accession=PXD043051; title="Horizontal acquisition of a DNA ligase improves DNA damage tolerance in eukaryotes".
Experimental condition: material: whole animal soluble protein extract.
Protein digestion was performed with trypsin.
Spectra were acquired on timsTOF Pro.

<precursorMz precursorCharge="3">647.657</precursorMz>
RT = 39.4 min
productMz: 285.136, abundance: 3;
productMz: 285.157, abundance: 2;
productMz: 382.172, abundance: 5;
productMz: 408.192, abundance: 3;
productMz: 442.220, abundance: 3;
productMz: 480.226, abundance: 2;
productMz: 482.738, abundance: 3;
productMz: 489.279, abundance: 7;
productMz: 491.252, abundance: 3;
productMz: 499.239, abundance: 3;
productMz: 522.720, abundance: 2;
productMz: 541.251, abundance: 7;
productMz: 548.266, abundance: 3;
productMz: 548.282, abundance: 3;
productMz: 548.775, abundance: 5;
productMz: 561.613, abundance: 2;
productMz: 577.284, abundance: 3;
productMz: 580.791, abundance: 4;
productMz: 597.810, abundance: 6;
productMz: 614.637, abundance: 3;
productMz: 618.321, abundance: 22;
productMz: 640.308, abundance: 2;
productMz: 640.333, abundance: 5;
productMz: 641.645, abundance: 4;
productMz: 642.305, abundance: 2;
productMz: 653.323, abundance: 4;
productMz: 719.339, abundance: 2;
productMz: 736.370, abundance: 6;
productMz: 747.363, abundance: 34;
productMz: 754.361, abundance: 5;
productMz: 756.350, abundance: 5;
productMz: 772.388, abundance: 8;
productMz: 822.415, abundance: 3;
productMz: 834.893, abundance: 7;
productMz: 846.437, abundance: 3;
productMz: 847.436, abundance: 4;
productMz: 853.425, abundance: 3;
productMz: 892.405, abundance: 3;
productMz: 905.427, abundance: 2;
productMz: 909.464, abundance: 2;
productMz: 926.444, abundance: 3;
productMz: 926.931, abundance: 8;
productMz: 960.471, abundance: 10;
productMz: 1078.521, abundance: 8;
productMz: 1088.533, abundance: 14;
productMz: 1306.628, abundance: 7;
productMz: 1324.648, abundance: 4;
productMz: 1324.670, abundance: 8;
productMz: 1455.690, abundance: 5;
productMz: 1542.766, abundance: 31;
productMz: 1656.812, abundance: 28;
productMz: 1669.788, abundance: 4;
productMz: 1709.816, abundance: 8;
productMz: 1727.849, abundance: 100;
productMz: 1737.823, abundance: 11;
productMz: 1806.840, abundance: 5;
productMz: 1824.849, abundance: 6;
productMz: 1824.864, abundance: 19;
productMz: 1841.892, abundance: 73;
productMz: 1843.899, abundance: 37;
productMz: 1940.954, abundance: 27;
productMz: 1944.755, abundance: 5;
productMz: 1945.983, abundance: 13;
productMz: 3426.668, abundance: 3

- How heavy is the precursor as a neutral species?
  Using (m/z − 1.00728) × 3, the mass is 1939.949 Da.

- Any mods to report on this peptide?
  No, none.

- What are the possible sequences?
  - VNANAFHVQNVEESVQR (99%)

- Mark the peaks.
  489.279 is y4, 618.321 is y5, 747.363 is y6, 846.437 is y7, 960.471 is y8, 1088.533 is y9, 1324.670 is y11, 736.370 is y12^2+, 1542.766 is y13, 1656.812 is y14, 1727.849 is y15, 1841.892 is y16, 614.637 is y16^3+, 285.157 is b3, 754.361 is b7, 853.425 is b8, 491.252 is b9^2+, 548.266 is b10^2+, 597.810 is b11^2+, 1709.816 is y15-H2O, 1824.864 is y16-NH3, 382.172 is b4-NH3, 482.738 is b9-NH3^2+, 1078.521 is b10-NH3, 1306.628 is b12-NH3, 653.323 is b12-H2O^2+, 641.645 is prec-H2O^3+, 1940.954 is prec, 285.136 is FH internal